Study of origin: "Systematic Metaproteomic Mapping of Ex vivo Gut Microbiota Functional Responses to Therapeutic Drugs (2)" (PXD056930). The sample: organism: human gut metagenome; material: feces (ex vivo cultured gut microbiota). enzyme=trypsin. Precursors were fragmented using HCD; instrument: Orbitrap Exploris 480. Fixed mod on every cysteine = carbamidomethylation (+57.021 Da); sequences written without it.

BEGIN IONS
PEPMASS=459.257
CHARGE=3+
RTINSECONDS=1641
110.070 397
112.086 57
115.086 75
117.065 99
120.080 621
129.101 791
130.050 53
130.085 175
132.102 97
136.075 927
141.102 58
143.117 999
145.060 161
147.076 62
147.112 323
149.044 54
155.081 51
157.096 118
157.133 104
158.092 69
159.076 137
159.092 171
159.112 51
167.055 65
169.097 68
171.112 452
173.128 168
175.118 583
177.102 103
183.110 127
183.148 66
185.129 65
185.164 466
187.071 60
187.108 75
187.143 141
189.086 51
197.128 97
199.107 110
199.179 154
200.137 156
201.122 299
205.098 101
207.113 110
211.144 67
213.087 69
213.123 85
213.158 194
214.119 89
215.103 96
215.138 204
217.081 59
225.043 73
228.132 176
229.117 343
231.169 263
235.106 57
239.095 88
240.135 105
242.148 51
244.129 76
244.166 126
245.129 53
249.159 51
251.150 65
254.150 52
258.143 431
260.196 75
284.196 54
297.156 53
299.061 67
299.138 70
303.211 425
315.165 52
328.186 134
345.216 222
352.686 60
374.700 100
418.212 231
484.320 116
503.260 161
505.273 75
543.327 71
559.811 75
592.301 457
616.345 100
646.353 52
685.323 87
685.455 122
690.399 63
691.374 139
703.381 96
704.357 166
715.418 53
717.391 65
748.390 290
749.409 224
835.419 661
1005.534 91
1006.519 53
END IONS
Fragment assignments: imm(R-NH3) = 112.086; a2 = 117.065; b2 = 145.060; y1-NH3 = 158.092; y1 = 175.118; b3-H2O = 240.135; y4-H2O(2+) = 244.129; b3 = 258.143; int(GLL) = 284.196; y2 = 303.211; int(GISG) = 315.165; y7(2+) = 374.700; y8(2+) = 418.212; y10(2+) = 503.260; y4 = 505.273; y11(2+) = 559.811; y5 = 592.301; y12(2+) = 616.345; y6 = 691.374; y7 = 748.390; y8 = 835.419; y10 = 1005.534
Candidates: {"SGLLGISGVSSDKR": "almost certain"}
PTMs: none
Matched intensity: 27%
Bonds covered: 10 of 13
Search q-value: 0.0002
Observed mass: 1374.749 Da
Stretches of unproven order: S1-G2, G5-I6, S11-D12